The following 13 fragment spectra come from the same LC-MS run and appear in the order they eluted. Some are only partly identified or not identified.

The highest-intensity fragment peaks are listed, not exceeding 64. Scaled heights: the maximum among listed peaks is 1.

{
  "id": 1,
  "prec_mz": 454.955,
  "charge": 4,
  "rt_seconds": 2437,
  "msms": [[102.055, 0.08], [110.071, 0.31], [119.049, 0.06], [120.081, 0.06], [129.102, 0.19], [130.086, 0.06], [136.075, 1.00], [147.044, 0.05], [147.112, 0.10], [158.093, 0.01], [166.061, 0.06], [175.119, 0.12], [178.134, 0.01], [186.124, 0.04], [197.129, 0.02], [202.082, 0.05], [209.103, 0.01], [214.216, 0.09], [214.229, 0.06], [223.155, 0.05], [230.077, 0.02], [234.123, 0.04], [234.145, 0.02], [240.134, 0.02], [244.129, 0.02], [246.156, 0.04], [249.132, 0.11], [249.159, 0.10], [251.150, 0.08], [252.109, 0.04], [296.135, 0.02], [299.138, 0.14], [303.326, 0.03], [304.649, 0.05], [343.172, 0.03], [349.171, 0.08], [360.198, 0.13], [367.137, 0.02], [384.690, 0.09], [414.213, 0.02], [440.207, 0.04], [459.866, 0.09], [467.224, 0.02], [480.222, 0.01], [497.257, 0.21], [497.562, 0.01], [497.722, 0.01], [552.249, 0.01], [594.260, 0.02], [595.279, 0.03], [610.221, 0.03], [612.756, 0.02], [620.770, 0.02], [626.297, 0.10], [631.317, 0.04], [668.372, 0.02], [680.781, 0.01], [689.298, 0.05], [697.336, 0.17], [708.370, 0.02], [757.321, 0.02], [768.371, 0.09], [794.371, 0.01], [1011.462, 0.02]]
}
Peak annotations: -
Candidate: unknown

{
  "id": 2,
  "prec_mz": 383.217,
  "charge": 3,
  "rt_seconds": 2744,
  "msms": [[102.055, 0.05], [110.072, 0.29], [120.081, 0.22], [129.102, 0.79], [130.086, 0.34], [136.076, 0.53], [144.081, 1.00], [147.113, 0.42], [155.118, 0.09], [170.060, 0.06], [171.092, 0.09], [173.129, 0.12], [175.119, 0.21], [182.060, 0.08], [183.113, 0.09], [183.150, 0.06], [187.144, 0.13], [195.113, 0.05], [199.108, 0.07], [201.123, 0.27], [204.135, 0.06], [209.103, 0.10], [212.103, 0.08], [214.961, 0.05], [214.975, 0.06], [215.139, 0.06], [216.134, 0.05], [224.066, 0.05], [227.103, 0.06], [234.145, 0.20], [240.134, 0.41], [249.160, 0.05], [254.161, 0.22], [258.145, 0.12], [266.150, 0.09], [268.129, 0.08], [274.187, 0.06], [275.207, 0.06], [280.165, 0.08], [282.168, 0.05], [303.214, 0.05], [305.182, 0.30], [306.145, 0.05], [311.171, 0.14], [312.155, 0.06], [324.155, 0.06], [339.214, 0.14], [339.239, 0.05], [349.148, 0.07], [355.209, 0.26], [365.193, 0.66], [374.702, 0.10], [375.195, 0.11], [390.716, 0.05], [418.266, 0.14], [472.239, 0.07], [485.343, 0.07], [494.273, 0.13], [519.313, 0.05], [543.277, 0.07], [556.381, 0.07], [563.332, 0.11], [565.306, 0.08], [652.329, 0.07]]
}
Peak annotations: -
Candidate: unassigned

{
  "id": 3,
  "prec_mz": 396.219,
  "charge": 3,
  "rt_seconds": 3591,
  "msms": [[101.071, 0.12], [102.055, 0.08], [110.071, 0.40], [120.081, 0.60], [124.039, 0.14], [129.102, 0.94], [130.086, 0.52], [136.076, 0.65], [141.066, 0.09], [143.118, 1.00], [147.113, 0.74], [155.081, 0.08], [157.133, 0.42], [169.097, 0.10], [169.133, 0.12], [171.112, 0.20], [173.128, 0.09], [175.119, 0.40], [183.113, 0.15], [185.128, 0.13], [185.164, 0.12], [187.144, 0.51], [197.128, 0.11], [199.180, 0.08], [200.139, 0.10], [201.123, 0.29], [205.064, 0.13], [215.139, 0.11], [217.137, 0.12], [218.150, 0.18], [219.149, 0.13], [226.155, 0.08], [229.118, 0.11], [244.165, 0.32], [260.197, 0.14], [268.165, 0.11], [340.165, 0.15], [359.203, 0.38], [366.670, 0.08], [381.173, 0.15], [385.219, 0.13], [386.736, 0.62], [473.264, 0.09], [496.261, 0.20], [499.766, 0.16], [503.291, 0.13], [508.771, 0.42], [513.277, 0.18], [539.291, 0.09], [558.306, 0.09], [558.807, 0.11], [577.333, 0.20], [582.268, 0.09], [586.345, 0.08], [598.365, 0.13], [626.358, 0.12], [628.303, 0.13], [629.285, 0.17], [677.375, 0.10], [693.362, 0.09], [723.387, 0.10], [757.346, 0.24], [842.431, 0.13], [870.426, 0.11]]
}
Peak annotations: 147.11: y(1) +K, 260.20: y(2) +L, 386.74: y(6)^2+, 508.77: y(8)^2+ +ED, 558.31: y(9)^2+ +V, 171.11: b(2) +AV, 129.10: y(1)-H2O, 130.09: y(1)-NH3, 499.77: y(8)-H2O^2+, 143.12: a(2), 385.22: int DIR, 513.28: int IRDQ, 101.07: imm Q, 102.06: imm E, 558.81: y(9)^2+ 13C
Candidate: AVEDIRDQLK
Match probability: 95%
Intensity explained: 38%

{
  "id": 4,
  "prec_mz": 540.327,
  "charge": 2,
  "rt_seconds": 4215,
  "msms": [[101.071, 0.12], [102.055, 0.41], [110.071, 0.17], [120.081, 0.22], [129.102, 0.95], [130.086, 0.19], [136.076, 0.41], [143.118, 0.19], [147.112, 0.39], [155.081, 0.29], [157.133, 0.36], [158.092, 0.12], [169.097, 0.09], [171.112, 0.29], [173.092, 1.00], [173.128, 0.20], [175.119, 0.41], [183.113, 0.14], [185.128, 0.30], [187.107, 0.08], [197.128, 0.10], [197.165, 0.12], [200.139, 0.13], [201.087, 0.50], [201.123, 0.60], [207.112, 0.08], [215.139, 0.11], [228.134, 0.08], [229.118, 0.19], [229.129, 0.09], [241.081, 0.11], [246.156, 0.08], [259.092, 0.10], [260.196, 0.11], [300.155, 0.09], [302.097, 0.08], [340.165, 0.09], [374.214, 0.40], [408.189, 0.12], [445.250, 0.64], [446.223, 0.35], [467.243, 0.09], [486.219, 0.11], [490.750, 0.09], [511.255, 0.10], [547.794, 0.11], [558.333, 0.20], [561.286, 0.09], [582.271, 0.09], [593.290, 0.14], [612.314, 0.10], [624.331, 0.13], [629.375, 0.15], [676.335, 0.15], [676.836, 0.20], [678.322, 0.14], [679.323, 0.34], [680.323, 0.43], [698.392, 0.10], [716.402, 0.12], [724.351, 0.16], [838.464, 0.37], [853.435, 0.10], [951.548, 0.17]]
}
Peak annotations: -
Candidate: unassigned

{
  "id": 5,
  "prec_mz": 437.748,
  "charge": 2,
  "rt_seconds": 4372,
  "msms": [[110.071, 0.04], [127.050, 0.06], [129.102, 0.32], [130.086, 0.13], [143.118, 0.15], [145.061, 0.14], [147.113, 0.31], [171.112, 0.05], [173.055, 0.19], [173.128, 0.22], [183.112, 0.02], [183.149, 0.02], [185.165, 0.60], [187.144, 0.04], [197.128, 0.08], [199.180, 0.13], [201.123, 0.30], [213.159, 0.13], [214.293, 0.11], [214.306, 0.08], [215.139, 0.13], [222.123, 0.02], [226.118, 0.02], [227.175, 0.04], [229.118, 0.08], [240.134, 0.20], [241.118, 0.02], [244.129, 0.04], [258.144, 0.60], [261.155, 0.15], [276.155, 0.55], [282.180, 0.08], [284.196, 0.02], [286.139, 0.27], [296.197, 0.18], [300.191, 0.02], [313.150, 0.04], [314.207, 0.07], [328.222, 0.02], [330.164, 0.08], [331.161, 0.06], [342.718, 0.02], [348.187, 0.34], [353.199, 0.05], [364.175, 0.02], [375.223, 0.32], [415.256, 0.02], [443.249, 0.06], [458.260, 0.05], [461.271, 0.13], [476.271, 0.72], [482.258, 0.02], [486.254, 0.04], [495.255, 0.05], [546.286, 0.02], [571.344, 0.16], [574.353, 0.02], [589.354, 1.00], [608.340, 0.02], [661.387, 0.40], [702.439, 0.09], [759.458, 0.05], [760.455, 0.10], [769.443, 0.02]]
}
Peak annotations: 147.11: y(1) +K, 276.16: y(2) +E, 375.22: y(3) +V, 476.27: y(4) +T, 589.35: y(5) +L, 702.44: y(6) +L, 759.46: y(7) +G, 173.06: b(2) +DG, 286.14: b(3) +L, 129.10: y(1)-H2O, 130.09: y(1)-NH3, 458.26: y(4)-H2O, 571.34: y(5)-H2O, 342.72: y(6)-H2O^2+, 482.26: b(5)-H2O, 145.06: a(2), 258.14: a(3), 143.12: int GL-CO, 171.11: int GL, 173.13: int TV-CO, 183.11: int TV-H2O, 187.14: int LT-CO, 197.13: int LT-H2O, 199.18: int LL-CO, 201.12: int TV, 215.14: int LT, 227.18: int LL, 229.12: int VE, 284.20: int GLL, 296.20: int LTV-H2O, 314.21: int LTV, 328.22: int LLT, 330.16: int TVE, 443.25: int LTVE
Candidate: DGLLTVEK
Match probability: 99%
Intensity explained: 70%

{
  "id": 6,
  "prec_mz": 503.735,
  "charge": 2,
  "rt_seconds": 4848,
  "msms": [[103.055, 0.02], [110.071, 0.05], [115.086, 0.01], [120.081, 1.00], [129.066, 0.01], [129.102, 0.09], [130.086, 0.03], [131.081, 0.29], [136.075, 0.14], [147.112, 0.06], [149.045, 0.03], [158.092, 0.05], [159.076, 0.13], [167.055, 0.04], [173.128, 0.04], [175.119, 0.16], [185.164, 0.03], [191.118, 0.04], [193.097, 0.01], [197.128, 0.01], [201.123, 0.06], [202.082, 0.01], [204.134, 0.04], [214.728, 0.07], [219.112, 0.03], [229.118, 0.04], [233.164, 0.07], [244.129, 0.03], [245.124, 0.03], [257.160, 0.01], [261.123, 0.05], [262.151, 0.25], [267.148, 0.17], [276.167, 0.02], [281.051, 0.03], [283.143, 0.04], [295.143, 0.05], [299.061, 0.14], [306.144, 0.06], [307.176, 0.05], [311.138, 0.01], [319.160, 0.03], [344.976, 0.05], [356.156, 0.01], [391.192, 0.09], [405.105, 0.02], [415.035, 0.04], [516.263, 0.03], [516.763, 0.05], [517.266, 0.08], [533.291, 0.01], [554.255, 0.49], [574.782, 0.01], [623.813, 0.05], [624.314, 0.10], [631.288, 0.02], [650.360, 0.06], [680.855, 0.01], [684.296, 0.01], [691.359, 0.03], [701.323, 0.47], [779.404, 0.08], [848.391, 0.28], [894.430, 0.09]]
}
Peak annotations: 175.12: y(1) +R, 262.15: y(2) +S, 391.19: y(3) +E, 554.26: y(4) +Y, 701.32: y(5) +F, 848.39: y(6) +F, 159.08: b(2) +SA, 306.14: b(3) +F, 158.09: y(1)-NH3, 245.12: y(2)-NH3, 684.30: y(5)-NH3, 131.08: a(2), 191.12: int AF-CO, 219.11: int AF, 267.15: int FF-CO, 283.14: int FY-CO, 295.14: int FF, 311.14: int FY, 120.08: imm F, 136.08: imm Y
Candidate: SAFFYESR
Match probability: 95%
Intensity explained: 67%

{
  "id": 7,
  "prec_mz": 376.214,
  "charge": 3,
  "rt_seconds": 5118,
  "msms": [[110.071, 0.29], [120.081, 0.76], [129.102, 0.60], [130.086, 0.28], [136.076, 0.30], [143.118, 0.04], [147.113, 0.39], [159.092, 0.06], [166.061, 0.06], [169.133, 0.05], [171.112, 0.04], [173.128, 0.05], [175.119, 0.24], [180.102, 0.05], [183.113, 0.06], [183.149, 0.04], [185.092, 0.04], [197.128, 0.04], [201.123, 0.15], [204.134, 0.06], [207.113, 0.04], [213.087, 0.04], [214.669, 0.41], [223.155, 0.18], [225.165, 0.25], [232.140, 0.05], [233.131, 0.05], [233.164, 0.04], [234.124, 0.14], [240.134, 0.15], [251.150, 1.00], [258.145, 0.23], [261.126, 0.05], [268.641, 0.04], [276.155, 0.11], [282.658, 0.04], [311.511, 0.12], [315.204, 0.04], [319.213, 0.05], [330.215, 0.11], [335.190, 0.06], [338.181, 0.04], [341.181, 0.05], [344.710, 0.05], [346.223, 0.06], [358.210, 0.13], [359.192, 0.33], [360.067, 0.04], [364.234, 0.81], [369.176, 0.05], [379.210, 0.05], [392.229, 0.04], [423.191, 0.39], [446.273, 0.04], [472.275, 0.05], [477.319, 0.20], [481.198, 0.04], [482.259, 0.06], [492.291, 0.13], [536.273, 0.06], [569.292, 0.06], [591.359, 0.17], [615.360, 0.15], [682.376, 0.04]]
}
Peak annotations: 147.11: y(1) +K, 276.16: y(2) +E, 423.19: y(3) +M(ox), 536.27: y(4) +I, 268.64: y(4)^2+, 251.15: b(2) +LH, 364.23: b(3) +I, 477.32: b(4) +L, 591.36: b(5) +N, 129.10: y(1)-H2O, 130.09: y(1)-NH3, 258.15: y(2)-H2O, 359.19: y(3)-CH4SO, 472.28: y(4)-CH4SO, 346.22: b(3)-H2O, 223.16: a(2), 233.13: int IM(ox)-CO, 261.13: int IM(ox), 110.07: imm H
Candidate: LHILNIM(ox)EK
Match probability: 98%
Intensity explained: 54%

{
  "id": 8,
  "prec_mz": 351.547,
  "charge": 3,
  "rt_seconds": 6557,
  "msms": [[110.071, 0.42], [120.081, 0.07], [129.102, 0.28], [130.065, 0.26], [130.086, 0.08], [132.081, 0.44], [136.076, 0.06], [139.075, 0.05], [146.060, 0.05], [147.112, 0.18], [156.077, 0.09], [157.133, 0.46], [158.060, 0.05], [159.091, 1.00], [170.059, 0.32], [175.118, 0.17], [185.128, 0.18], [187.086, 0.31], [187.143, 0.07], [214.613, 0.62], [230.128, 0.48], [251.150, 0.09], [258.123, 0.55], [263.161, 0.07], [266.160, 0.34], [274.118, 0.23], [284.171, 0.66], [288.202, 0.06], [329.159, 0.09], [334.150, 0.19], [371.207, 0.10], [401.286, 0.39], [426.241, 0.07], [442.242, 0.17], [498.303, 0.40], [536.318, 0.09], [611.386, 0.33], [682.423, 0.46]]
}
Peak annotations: 147.11: y(1) +K, 284.17: y(2) +H, 498.30: y(4) +TI, 611.39: y(5) +I, 682.42: y(6) +A, 185.13: b(2) +LA, 371.21: b(3) +W, 442.24: b(4) +A, 129.10: y(1)-H2O, 130.09: y(1)-NH3, 266.16: y(2)-H2O, 426.24: y(7)-NH3^2+, 157.13: a(2), 230.13: int AW-CO, 251.15: int IH, 258.12: int AW, 329.16: int AWA, 110.07: imm H, 159.09: imm W
Candidate: LAWAITIHK
Match probability: 95%
Intensity explained: 64%

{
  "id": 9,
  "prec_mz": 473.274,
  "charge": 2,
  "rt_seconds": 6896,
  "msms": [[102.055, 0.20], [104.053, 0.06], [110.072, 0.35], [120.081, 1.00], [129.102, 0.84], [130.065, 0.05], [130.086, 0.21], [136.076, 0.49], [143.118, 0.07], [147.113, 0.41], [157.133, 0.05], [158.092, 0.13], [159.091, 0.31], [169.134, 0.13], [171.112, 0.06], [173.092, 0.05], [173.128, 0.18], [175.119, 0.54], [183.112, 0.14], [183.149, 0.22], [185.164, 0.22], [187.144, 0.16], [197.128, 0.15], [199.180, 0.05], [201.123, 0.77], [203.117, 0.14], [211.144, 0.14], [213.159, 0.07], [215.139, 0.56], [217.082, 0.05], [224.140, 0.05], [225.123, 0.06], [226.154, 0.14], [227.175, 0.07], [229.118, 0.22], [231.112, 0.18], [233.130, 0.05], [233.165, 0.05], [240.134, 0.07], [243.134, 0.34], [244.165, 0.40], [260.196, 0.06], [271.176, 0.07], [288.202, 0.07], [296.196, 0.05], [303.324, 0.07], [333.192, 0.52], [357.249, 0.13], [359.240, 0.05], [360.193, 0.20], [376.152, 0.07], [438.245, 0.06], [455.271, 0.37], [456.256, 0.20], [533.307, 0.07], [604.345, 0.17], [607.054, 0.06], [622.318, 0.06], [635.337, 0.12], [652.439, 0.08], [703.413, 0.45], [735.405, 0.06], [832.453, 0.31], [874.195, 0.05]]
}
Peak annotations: 147.11: y(1) +K, 333.19: y(2) +W, 533.31: y(4) +SI, 604.35: y(5) +A, 703.41: y(6) +V, 832.45: y(7) +E, 243.13: b(2) +IE, 129.10: y(1)-H2O, 130.09: y(1)-NH3, 225.12: b(2)-H2O, 215.14: a(2), 102.06: imm E, 159.09: imm W
Candidate: IEVASIWK
Match probability: 95%
Intensity explained: 35%

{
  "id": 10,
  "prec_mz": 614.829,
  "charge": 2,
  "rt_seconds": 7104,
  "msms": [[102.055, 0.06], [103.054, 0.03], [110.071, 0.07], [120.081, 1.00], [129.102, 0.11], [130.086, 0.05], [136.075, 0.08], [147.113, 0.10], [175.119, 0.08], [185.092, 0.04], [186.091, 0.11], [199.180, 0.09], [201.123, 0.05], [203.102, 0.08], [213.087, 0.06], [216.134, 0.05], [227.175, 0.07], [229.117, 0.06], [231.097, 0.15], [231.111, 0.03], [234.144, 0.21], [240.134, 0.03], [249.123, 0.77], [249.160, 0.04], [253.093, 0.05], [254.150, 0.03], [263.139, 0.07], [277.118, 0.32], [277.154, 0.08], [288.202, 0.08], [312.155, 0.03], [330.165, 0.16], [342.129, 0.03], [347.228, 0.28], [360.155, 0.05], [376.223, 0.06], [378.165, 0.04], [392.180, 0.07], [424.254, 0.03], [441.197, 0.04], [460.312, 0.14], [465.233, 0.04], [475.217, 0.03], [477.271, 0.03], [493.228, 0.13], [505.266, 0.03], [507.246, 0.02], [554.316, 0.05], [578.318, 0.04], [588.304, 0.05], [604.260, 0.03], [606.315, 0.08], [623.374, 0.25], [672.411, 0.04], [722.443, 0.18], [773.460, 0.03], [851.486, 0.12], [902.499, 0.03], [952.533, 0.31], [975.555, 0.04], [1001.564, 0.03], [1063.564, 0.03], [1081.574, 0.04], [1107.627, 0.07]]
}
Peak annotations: -
Candidate: no peptide assigned

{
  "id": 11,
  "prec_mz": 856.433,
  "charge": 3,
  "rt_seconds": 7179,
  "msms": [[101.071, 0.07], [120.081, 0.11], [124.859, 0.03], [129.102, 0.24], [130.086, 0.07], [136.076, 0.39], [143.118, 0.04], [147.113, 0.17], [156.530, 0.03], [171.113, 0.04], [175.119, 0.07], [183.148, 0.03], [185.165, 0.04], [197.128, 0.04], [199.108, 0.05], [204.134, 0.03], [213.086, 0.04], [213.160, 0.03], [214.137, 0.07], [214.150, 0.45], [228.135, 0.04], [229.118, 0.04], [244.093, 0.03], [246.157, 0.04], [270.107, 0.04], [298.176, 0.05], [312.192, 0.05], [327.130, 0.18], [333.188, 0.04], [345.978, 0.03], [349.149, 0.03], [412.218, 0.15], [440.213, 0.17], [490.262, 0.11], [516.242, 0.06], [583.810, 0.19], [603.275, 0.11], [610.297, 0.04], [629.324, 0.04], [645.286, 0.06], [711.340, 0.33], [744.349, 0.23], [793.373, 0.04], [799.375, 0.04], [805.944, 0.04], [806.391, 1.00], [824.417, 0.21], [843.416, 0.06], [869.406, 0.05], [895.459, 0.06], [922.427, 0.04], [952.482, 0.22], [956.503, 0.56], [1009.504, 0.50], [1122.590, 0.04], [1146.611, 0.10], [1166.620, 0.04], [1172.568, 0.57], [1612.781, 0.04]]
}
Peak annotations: -
Candidate: unidentified

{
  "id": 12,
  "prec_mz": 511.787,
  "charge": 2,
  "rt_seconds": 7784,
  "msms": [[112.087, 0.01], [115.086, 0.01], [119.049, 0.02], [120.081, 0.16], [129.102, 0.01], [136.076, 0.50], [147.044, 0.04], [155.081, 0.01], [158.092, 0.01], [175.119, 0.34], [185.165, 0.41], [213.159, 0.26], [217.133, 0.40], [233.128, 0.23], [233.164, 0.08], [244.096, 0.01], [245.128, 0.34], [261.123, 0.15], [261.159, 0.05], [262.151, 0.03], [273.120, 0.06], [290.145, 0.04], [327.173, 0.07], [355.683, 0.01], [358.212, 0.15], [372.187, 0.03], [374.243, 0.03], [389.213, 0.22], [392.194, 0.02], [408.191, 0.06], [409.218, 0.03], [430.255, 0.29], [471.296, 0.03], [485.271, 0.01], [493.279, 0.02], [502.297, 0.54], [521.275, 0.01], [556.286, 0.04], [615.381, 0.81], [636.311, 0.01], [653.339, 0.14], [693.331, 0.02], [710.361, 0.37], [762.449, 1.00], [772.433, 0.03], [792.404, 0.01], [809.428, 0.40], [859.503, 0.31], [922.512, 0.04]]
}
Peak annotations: 175.12: y(1) +R, 290.15: y(2) +D, 389.21: y(3) +V, 502.30: y(4) +L, 615.38: y(5) +L, 762.45: y(6) +F, 859.50: y(7) +P, 430.26: y(7)^2+, 261.12: b(2) +YP, 408.19: b(3) +F, 521.28: b(4) +L, 158.09: y(1)-NH3, 273.12: y(2)-NH3, 372.19: y(3)-NH3, 485.27: y(4)-NH3, 233.13: a(2), 493.28: a(4), 217.13: int PF-CO, 233.16: int FL-CO, 245.13: int PF, 261.16: int FL, 358.21: int PFL, 374.24: int FLL, 471.30: int PFLL, 112.09: imm R-NH3, 120.08: imm F, 136.08: imm Y
Candidate: YPFLLVDR
Match probability: 98%
Intensity explained: 75%
Likely interfering peptide: VLVGPFFSR (2+), giving 213.16: b(2), 262.15: y(2), 409.22: y(3), 556.29: y(4), 653.34: y(5), 710.36: y(6), 809.43: y(7), 922.51: y(8)

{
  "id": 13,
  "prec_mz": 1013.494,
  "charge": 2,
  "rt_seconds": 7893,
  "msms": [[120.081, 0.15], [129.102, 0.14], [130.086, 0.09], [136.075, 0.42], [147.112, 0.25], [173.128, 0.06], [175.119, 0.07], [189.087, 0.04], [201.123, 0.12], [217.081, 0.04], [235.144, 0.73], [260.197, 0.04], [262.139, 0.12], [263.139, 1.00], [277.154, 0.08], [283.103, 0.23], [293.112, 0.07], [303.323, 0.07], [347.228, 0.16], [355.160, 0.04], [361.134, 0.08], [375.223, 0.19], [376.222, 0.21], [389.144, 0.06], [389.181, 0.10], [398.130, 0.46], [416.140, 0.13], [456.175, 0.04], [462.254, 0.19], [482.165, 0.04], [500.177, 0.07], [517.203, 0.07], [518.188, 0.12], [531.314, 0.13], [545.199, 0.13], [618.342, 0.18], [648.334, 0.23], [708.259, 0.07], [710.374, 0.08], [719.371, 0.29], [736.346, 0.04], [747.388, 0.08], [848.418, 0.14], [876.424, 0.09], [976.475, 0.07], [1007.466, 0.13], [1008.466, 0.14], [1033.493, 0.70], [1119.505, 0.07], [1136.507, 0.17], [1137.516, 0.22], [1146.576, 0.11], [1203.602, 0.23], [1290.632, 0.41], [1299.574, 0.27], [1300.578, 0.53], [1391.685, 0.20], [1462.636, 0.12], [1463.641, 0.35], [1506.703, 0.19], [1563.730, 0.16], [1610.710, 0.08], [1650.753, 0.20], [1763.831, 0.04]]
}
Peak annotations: -
Candidate: no peptide assigned
Some peaks fit a peptide that may have been co-isolated: EGNDFYYEMEESGVLDK (2+), giving 147.11: y(1), 262.14: y(2), 375.22: y(3), 416.14: b(4), 531.31: y(5), 618.34: y(6), 747.39: y(7), 1007.47: y(9), 1136.51: y(10), 1299.57: y(11), 1462.64: y(12)

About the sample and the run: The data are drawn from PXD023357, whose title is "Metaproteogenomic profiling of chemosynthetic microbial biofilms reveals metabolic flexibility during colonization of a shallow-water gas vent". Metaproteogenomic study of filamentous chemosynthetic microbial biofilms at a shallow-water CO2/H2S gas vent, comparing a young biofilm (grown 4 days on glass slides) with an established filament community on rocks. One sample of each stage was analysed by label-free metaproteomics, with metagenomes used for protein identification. Conditions of this sample: organism: microbial mat metagenome (Epsilon- and Gammaproteobacteria); material: filamentous microbial biofilm; setting: shallow-water marine gas vent, about 3 m depth; extract: total protein, Laemmli buffer and urea, in-gel trypsin digest; method: label-free nanoLC-MS/MS, C18, Q Exactive HF, data-dependent acquisition. Enzyme used for proteolysis: trypsin.